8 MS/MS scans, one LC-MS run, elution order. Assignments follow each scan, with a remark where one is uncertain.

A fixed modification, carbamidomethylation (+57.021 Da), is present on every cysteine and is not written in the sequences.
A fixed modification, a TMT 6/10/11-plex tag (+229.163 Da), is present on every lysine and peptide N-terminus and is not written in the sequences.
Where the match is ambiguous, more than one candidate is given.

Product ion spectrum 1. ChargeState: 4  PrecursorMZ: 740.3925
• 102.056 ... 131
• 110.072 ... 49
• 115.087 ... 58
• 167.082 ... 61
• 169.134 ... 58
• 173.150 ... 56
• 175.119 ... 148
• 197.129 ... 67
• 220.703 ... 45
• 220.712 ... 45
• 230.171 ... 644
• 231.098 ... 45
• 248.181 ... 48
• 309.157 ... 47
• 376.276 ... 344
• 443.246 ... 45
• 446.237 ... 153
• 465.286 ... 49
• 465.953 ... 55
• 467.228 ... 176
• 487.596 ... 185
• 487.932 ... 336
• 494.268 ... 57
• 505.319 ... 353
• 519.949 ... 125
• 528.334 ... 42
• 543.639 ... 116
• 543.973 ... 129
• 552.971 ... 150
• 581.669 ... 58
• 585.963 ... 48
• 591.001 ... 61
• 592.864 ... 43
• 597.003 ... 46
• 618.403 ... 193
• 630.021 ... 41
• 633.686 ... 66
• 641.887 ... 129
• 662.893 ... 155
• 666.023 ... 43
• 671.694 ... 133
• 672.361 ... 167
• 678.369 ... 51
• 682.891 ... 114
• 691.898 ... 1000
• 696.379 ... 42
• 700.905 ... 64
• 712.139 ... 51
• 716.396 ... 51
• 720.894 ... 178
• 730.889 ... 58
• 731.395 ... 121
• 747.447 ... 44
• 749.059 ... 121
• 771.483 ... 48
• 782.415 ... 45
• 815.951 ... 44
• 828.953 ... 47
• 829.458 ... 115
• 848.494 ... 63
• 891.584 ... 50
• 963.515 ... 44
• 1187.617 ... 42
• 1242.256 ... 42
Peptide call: ETDRSDTKS[Phospho]PVLQDTEIEK, probability 0.98
Modifications: phosphorylation on S9 | Molecular formula: C114[13C]12H212N28[15N]3O47P | Error: +6.9 ppm
Annotation: imm E 102.056, whole tag 230.171, y1 376.276, b6²⁺ 467.228, y2 505.319, y3 618.403, y10-H2O²⁺ 691.898, b8²⁺ 696.379, b9-H3PO4²⁺ 730.889, b4 731.395, y4 747.447, b11-H3PO4²⁺ 828.953, y5 848.494, y6 963.515

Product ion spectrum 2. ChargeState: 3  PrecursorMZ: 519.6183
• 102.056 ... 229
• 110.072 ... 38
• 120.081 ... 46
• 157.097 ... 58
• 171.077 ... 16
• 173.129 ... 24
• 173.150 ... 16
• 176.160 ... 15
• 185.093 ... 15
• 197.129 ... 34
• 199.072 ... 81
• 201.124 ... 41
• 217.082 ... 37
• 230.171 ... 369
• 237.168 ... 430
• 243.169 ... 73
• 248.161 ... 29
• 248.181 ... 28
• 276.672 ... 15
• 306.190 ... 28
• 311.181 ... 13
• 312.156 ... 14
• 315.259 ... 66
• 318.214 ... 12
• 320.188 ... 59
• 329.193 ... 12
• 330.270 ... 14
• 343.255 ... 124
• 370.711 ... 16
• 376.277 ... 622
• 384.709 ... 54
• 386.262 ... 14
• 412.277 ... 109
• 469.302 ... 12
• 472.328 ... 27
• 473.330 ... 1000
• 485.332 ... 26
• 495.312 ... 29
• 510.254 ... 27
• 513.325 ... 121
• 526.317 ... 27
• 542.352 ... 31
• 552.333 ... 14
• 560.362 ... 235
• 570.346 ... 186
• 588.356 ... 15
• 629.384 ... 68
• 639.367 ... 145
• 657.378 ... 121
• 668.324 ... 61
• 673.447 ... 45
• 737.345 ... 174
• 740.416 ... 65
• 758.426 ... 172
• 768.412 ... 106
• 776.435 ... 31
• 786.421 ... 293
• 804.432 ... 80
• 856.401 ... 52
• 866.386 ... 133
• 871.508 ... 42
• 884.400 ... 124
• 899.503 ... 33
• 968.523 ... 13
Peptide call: LS[Phospho]TGSELSPK, probability 0.98
Modifications: phosphorylation on S2 | Molecular formula: C59[13C]8H116N13[15N]2O24P | Error: +4.3 ppm
Annotation: imm E 102.056, internal-SP-CO 157.097, internal-LS-CO 173.129, internal-SP 185.093, internal-SE-H2O 199.072, internal-LS 201.124, internal-SE 217.082, whole tag 230.171, y2²⁺ 237.168, a1 315.259, b1 343.255, y1 376.277, b2-H3PO4 412.277, y2 473.330, b2 510.254, b3-H3PO4 513.325, y3-H2O 542.352, y3 560.362, b4-H3PO4 570.346, b5-H3PO4 657.378, b4 668.324, y4 673.447, b5-H2O 737.345, b6-H3PO4 786.421, a6 856.401, b6-H2O 866.386, y6-H2O 871.508, b6 884.400, b7-H3PO4 899.503

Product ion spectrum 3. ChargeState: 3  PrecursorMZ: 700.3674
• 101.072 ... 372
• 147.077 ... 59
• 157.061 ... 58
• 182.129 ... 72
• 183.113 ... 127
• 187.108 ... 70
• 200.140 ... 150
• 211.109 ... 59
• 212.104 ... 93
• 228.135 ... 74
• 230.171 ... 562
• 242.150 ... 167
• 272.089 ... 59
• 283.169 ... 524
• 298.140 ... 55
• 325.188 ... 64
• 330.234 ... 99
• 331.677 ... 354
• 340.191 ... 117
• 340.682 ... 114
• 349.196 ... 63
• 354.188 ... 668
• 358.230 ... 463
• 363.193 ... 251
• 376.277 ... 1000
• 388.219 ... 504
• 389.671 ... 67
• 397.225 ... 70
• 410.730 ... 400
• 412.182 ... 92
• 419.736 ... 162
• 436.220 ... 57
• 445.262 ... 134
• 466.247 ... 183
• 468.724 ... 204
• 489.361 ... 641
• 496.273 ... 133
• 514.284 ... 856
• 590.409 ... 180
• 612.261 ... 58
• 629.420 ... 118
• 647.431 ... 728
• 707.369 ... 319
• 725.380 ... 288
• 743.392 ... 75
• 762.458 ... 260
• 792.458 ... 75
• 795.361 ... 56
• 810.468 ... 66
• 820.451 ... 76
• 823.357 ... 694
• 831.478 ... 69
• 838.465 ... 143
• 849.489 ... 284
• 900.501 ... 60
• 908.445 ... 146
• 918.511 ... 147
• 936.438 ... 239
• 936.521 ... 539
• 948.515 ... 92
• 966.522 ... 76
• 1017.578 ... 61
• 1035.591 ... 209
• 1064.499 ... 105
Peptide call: QSS[Phospho]PNLQVSSDGTLK, probability 0.98
Modifications: phosphorylation on S3 | Molecular formula: C80[13C]8H150N21[15N]2O33P | Error: +4.3 ppm
Annotation: imm Q 101.072, internal-VS 187.108, internal-NL-CO 200.140, internal-PN 212.104, internal-NL 228.135, whole tag 230.171, internal-LQ 242.150, internal-PNL 325.188, a1 330.234, b1 358.230, y1 376.277, b2 445.262, y2 489.361, b3-H3PO4 514.284, y3 590.409, b3 612.261, y4-H2O 629.420, y4 647.431, b5-H3PO4 725.380, y5 762.458, a5 795.361, b5 823.357, y6-H2O 831.478, b6-H3PO4 838.465, y6 849.489, a6 908.445, y7-H2O 918.511, b6 936.438, y7 936.521, b7-H3PO4 966.522, y8-H2O 1017.578, y8 1035.591, b7 1064.499

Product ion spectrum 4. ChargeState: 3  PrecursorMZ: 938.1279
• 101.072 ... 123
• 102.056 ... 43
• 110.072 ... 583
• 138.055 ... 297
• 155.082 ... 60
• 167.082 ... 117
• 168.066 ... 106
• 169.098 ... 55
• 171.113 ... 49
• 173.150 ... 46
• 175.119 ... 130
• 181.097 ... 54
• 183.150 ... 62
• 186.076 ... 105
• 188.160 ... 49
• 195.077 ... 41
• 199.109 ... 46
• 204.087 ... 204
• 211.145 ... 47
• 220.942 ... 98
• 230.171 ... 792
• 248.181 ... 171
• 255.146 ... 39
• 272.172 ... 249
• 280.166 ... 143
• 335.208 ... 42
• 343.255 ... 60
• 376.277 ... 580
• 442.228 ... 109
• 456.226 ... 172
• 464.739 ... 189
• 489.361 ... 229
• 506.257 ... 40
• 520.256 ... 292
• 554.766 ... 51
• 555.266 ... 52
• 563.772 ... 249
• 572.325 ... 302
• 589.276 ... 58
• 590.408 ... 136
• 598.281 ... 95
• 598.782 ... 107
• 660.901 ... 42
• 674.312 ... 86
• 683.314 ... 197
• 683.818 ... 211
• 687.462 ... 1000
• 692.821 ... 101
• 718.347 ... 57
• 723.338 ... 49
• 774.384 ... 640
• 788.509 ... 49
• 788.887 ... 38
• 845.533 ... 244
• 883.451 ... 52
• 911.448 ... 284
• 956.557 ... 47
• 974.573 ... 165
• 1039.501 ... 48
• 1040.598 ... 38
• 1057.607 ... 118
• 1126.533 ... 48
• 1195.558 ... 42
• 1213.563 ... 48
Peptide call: LNDSDHQSSTS[Phospho]PLM[Oxidation]EGTPTIK, probability 0.65; or LNDSDHQSS[Phospho]TSPLM[Oxidation]EGTPTIK, probability 0.20; or LNDSDHQSST[Phospho]SPLM[Oxidation]EGTPTIK, probability 0.10
Same sequence; the site is what is uncertain.
Annotation for the first candidate: imm Q 101.072, imm E 102.056, imm H 110.072, internal-TP-CO 171.113, internal-TP-H2O 181.097, internal-PL-CO 183.150, internal-TP 199.109, internal-PL 211.145, whole tag 230.171, b1 343.255, y1 376.277, b6²⁺ 456.226, y2 489.361, b7²⁺ 520.256, b8-H2O²⁺ 554.766, b8-H2O²⁺ iso1 555.266, b8²⁺ 563.772, b3 572.325, y3 590.408, b9-H2O²⁺ 598.281, b9-H2O²⁺ iso1 598.782, y4 687.462, b5 774.384, y5 788.509, y6 845.533, a6 883.451, b6 911.448, y7-H2O 956.557, y7 974.573, b7 1039.501, y8-CH4SO 1057.607, b8 1126.533, b9-H2O 1195.558, b9 1213.563

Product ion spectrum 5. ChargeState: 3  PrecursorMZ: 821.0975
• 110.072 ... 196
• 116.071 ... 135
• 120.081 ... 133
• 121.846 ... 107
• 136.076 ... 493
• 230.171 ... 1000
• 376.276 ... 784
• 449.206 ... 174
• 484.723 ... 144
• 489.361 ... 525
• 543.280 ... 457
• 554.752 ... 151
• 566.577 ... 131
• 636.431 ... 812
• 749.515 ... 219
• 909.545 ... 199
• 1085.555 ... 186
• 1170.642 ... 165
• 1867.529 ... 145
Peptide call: QRS[Phospho]SEAASGIQQCLFLK, probability 0.55; or QRSS[Phospho]EAASGIQQCLFLK, probability 0.45
Same sequence; the site is what is uncertain.
Annotation for the first candidate: imm F 120.081, whole tag 230.171, y1 376.276, b5²⁺ 449.206, b6²⁺ 484.723, y2 489.361, b9-H3PO4²⁺ 543.280, b8-H2O²⁺ 554.752, y3 636.431, y4 749.515, y5 909.545, b9-H3PO4 1085.555

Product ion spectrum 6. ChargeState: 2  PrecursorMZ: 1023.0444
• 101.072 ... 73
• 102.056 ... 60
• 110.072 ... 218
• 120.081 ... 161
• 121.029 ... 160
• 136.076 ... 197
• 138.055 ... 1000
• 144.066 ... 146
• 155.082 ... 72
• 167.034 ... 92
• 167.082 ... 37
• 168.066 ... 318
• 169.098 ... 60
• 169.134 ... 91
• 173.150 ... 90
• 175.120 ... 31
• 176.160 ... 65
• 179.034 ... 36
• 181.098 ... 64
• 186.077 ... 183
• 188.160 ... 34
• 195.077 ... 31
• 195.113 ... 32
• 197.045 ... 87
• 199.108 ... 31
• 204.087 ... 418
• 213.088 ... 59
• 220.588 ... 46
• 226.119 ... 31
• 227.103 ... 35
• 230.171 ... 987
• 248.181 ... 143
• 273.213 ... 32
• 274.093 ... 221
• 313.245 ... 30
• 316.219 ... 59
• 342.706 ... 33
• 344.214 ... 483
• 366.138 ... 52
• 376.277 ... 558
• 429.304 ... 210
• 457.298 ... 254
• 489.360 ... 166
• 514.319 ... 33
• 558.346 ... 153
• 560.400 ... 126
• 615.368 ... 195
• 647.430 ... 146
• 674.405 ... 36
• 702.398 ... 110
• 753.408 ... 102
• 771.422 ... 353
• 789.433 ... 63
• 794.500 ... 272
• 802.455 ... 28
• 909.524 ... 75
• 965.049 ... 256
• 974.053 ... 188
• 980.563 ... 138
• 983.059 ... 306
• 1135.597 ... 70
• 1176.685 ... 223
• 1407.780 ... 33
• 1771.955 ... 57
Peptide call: NITGSS[Phospho]PVADFSAIK, probability 0.99
Modifications: phosphorylation on S6 | Molecular formula: C82[13C]8H148N19[15N]2O30P | Error: +4.6 ppm
Annotation: imm F 120.081, whole tag 230.171, a1 316.219, b1 344.214, y1 376.277, a2 429.304, b2 457.298, y2 489.360, b3 558.346, y3 560.400, b4 615.368, y4 647.430, a5 674.405, b5 702.398, b6-H3PO4 771.422, y5 794.500, y14-H3PO4²⁺ 802.455, y6 909.524, precursor-H3PO4²⁺ 974.053, y7 980.563, y9 1176.685

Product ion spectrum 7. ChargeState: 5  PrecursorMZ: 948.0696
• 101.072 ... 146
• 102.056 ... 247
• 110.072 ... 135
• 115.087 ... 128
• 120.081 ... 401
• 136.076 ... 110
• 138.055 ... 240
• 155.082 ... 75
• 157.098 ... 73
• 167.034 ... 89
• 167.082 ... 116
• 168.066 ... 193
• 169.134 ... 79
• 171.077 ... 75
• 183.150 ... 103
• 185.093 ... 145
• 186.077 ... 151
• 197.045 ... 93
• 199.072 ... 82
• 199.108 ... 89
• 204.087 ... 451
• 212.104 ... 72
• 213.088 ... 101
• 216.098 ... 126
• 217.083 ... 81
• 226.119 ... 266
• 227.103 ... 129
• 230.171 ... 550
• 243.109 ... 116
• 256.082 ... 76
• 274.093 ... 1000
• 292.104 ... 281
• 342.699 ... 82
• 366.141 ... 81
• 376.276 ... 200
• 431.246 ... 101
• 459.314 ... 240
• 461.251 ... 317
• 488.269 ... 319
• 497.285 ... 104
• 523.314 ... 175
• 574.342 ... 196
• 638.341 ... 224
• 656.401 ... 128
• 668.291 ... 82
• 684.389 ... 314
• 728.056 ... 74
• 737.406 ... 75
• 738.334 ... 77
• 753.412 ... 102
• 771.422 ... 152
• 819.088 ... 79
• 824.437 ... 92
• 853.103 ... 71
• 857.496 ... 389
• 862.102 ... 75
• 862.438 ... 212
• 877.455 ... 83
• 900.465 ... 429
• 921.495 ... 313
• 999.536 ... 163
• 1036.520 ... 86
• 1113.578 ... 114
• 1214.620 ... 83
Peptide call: NSGPVSEVNTGFS[Phospho]PEVKEELNGSFLNQTEADPSVDM[Oxidation]K, probability 0.55; or NSGPVSEVNTGFSPEVKEELNGSFLNQT[Phospho]EADPSVDM[Oxidation]K, probability 0.15; or NSGPVSEVNTGFSPEVKEELNGS[Phospho]FLNQTEADPSVDM[Oxidation]K, probability 0.15
Same sequence; the site is what is uncertain.
Annotation for the first candidate: imm Q 101.072, imm E 102.056, imm F 120.081, whole tag 230.171, y1 376.276, b2 431.246, y2-CH4SO 459.314, y6²⁺ 461.251, b3 488.269, y2 523.314, y3-CH4SO 574.342, y3 638.341, b5 684.389, y4 737.406, b6-H2O 753.412, b6 771.422, y5 824.437, y6-CH4SO 857.496, b7 900.465, y6 921.495, b8 999.536, y7 1036.520, b9 1113.578, b10 1214.620

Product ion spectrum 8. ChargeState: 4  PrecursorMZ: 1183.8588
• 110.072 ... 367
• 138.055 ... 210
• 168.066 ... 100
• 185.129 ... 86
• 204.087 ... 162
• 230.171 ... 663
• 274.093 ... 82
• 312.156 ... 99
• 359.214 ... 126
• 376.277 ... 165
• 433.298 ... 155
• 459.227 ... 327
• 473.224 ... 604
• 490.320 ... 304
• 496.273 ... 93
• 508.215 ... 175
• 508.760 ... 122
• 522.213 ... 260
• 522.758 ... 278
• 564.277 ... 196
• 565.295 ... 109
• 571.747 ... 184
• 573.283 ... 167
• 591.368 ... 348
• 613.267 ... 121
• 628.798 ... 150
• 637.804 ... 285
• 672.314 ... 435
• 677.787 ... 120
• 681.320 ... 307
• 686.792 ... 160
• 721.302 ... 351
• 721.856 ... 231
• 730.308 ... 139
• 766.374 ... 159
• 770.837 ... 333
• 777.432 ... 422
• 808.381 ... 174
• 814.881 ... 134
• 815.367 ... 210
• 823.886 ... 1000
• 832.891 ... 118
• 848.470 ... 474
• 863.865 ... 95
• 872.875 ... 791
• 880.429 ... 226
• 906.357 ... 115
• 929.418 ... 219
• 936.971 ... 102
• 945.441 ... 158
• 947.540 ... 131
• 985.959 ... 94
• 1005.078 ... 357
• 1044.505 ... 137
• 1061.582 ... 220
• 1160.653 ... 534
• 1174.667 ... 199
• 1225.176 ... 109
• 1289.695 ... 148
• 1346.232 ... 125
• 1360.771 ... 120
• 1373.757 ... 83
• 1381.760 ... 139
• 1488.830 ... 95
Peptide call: EHS[Phospho]NEHVTESVADLLALEEPVDYKQSVLNVAGETGGK, probability 0.99
Modifications: phosphorylation on S3 | Molecular formula: C194[13C]12H331N49[15N]3O72P | Error: +3.6 ppm
Annotation: imm H 110.072, internal-LA 185.129, whole tag 230.171, internal-PVD 312.156, b1 359.214, y1 376.277, y2 433.298, b6-H3PO4²⁺ 473.224, y3 490.320, b2 496.273, b6²⁺ 522.213, b7-H3PO4²⁺ 522.758, b3-H3PO4 565.295, b7²⁺ 571.747, b8-H3PO4²⁺ 573.283, y4 591.368, b8-H2O²⁺ 613.267, b9-H3PO4²⁺ 637.804, b9-H2O²⁺ 677.787, b16³⁺ 681.320, b9²⁺ 686.792, b10-H2O²⁺ 721.302, b10²⁺ 730.308, b12-H3PO4²⁺ 766.374, b11-H2O²⁺ 770.837, y6 777.432, b5-H3PO4 808.381, b12²⁺ 815.367, b13-H3PO4²⁺ 823.886, y7 848.470, b13-H2O²⁺ 863.865, b13²⁺ 872.875, b14-H3PO4²⁺ 880.429, b5 906.357, b14²⁺ 929.418, b15-H3PO4²⁺ 936.971, b6-H3PO4 945.441, y8 947.540, b15²⁺ 985.959, y15²⁺ 1005.078, b7-H3PO4 1044.505, y9 1061.582, y18²⁺ 1160.653, y10 1174.667, y19²⁺ 1225.176, y20²⁺ 1289.695, y21²⁺ 1346.232, y12 1360.771, y22²⁺ 1381.760, y13 1488.830

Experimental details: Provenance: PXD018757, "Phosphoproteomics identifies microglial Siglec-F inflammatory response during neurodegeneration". The sample originates from Mus musculus. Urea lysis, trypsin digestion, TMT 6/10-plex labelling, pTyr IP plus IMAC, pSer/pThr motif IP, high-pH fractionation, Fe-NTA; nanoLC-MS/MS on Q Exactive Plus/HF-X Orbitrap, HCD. Sample conditions: method: TMT labelled, phosphopeptide enrichment, LC-MS/MS. Protease: trypsin. The spectra were recorded with HCD fragmentation.